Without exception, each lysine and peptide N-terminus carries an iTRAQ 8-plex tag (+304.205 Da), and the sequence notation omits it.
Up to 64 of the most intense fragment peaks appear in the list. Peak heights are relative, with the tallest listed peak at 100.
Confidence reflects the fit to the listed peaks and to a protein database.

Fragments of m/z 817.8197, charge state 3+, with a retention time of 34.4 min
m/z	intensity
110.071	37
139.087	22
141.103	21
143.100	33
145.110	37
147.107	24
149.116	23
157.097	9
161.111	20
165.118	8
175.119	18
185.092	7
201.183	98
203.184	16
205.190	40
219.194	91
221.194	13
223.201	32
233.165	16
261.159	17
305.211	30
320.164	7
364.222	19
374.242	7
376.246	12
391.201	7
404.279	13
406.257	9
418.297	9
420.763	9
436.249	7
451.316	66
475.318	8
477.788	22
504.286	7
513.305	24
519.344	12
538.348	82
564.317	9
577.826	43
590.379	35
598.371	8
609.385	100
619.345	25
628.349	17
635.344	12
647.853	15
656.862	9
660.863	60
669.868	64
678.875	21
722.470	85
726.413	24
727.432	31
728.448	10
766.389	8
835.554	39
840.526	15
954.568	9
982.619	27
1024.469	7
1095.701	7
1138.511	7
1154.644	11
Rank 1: TLAHLNAETTLFIIASK - 0.99
Calculated mass: 2450.4358 Da | Mass error: +0.6 ppm | Explained intensity: 55% | Precursor neutral mass: 2450.437 Da | Order not fixed by the main ion series: none
Fragment ions:
110.071	37	immonium H
139.087	22	?
141.103	21	?
143.100	33	?
145.110	37	?
147.107	24	?
149.116	23	?
157.097	9	?
161.111	20	?
165.118	8	?
175.119	18	?
185.092	7	?
201.183	98	?
203.184	16	?
205.190	40	?
219.194	91	?
221.194	13	?
223.201	32	?
233.165	16	int(LF-CO)
261.159	17	int(LF)
305.211	30	tag ion
320.164	7	?
364.222	19	b4(2+)
374.242	7	int(LFI)
376.246	12	?
391.201	7	?
404.279	13	?
406.257	9	b1
418.297	9	?
420.763	9	b5(2+)
436.249	7	?
451.316	66	y1
475.318	8	?
477.788	22	b6(2+)
504.286	7	?
513.305	24	b7(2+)
519.344	12	b2
538.348	82	y2
564.317	9	?
577.826	43	b8(2+)
590.379	35	b3
598.371	8	?
609.385	100	y3
619.345	25	b9-H2O(2+)
628.349	17	b9(2+)
635.344	12	?
647.853	15	?
656.862	9	?
660.863	60	?
669.868	64	b10-H2O(2+)
678.875	21	b10(2+)
722.470	85	y4
726.413	24	b11-H2O(2+)
727.432	31	b4
728.448	10	?
766.389	8	?
835.554	39	y5
840.526	15	b5
954.568	9	b6
982.619	27	y6
1024.469	7	?
1095.701	7	y7
1138.511	7	?
1154.644	11	b8

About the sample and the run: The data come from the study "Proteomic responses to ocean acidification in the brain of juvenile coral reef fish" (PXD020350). The sample material stems from Acanthochromis polyacanthus. Sample details: material: whole brain; time: juvenile, 5 weeks old; extract: protein, tryptic peptides, SCX fractionated; mixed channels: control and elevated CO2 (short-term, long-term, inter-generational) for sensitive and tolerant parental phenotypes. Digest: trypsin. Data were collected on Q Exactive HF.